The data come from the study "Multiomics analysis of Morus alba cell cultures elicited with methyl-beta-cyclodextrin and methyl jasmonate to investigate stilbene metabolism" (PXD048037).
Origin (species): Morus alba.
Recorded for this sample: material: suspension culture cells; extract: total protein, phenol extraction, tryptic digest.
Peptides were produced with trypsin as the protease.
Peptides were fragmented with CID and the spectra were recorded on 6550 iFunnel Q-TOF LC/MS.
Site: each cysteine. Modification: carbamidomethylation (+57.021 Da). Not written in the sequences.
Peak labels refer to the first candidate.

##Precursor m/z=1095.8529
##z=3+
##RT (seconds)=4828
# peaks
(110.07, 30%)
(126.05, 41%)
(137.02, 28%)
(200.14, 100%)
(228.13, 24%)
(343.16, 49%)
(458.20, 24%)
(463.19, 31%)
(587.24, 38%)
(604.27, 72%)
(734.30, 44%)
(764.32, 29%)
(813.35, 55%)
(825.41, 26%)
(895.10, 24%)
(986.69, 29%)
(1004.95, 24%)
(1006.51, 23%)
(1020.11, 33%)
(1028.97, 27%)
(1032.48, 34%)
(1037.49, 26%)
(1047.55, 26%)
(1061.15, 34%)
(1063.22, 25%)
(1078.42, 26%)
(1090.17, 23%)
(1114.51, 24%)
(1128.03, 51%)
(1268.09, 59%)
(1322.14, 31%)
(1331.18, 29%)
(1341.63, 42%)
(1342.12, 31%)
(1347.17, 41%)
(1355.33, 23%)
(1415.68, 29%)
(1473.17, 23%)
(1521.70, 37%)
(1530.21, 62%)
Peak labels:
764.32 y6
1268.09 y23^2
1341.63 y24^2
228.13 b2
343.16 b3
604.27 b5
1028.97 b18^2
1128.03 b20^2
1037.49 y19-H2O^2
587.24 b5-NH3
734.30 b6-NH3
200.14 a2
1090.17 p-NH3^3
110.07 immonium H
Match: NIDNFFAENEQLAMNPAHVVPGIHYSDDK
Confidence: 90%
Also possible: n/a
Monoisotopic mass: 3284.5197 Da; Precursor mass error: +5.2 ppm; Bonds covered: 7 of 28; Source protein: Catalase (A0A6G8IRL7); Position in protein: 311-339; Neutral mass: 3284.537 Da; Residues whose order the peaks leave open: N1-I2, N4-F5, A7-H18, P21-I23, H24-K29